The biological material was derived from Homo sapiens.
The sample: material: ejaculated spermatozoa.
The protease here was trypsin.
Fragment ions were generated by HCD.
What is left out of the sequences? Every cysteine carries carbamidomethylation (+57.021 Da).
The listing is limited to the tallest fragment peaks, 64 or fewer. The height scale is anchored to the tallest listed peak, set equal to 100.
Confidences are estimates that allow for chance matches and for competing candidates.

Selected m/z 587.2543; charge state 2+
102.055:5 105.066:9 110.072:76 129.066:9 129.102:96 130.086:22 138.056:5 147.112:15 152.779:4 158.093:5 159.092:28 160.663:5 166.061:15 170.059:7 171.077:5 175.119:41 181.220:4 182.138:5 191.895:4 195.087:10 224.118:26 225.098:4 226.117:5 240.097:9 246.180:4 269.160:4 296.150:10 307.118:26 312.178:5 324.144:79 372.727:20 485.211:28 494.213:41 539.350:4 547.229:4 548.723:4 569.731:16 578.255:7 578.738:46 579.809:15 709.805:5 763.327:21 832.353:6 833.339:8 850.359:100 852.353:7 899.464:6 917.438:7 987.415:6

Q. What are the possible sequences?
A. WHSCYQHR - 99%

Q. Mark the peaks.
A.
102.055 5 ?
105.066 9 ?
110.072 76 imm. H
129.066 9 ?
129.102 96 ?
130.086 22 ?
138.056 5 ?
147.112 15 ?
152.779 4 ?
158.093 5 y1-NH3
159.092 28 imm. W
160.663 5 ?
166.061 15 ?
170.059 7 ?
171.077 5 ?
175.119 41 y1
181.220 4 ?
182.138 5 ?
191.895 4 ?
195.087 10 ?
224.118 26 ?
225.098 4 HS internal
226.117 5 ?
240.097 9 ?
246.180 4 ?
269.160 4 ?
296.150 10 a2
307.118 26 ?
312.178 5 y2
324.144 79 b2
372.727 20 ?
485.211 28 y7-H2O^2+
494.213 41 y7^2+
539.350 4 ?
547.229 4 ?
548.723 4 ?
569.731 16 ?
578.255 7 ?
578.738 46 precursor-NH3^2+
579.809 15 ?
709.805 5 ?
763.327 21 y5
832.353 6 y6-H2O
833.339 8 y6-NH3
850.359 100 y6
852.353 7 ?
899.464 6 ?
917.438 7 ?
987.415 6 y7

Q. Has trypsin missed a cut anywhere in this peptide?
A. None were missed.